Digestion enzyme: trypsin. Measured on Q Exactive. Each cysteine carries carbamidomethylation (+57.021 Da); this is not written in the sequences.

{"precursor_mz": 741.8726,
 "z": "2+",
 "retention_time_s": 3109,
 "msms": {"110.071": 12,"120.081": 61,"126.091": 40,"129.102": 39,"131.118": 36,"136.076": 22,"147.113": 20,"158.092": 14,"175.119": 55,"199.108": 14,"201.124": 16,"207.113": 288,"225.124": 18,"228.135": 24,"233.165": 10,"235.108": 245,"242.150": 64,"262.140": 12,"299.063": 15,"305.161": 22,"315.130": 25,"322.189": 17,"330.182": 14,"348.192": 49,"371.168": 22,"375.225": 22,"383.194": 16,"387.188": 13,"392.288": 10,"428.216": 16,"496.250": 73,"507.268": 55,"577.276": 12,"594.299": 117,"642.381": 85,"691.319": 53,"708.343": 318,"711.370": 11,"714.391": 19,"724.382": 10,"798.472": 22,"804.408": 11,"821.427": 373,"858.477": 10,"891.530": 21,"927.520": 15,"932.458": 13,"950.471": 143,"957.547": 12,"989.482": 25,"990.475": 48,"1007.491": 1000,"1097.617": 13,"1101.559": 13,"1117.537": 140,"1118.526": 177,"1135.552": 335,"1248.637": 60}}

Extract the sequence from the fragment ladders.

The precursor has m/z 741.8726 and charge 2+, which gives a neutral mass of 1481.731 Da.

In the y series, reading runs from the C-terminus and begins at water plus a proton (19.018):
y1 175.119: +156.101 = R
y2 322.189: +147.070 = F
y4 507.268: +185.079 = a gap that could be A + N, or G + Q
y5 594.299: +87.031 = S
y6 708.343: +114.044 = N
y7 821.427: +113.084 = L/I
y8 950.471: +129.044 = E
y9 1007.491: +57.020 = G
y10 1135.552: +128.061 = Q
y11 1248.637: +113.085 = L/I
Subtract the last y ion from the whole peptide (MH+): 234.10 = a gap that could be A + Y, or F + S, or H + P

b series, N-terminal end first, starting from the mass of a proton (1.007):
b2 235.108: +234.101 = a gap that could be A + Y, or F + S, or H + P
b3 348.192: +113.084 = L/I

Combined: <gap 234.101>LQGELNS<gap 185.079>FR. These steps give only the mass of each gap. L stands for leucine or isoleucine, which have the same mass.

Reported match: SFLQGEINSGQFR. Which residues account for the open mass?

SF accounts for the 234.101 gap (calc. 234.100).
GQ accounts for the 185.079 gap (calc. 185.080).
Calculated mass 1481.726 Da; observed 1481.731 Da.

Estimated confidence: 99%
Fragment assignments: imm F = 120.081 | y1-NH3 = 158.092 | y1 = 175.119 | a2 = 207.113 | int(IN) = 228.135 | b2 = 235.108 | int(LQ) = 242.150 | y2-NH3 = 305.161 | int(QGE) = 315.130 | y2 = 322.189 | b3-H2O = 330.182 | b3 = 348.192 | int(LQGE) = 428.216 | y4 = 507.268 | y5-NH3 = 577.276 | y5 = 594.299 | y6-NH3 = 691.319 | y6 = 708.343 | y7-NH3 = 804.408 | y7 = 821.427 | y8-H2O = 932.458 | y8 = 950.471 | y9-H2O = 989.482 | y9 = 1007.491 | y10-H2O = 1117.537 | y10-NH3 = 1118.526 | y10 = 1135.552 | y11 = 1248.637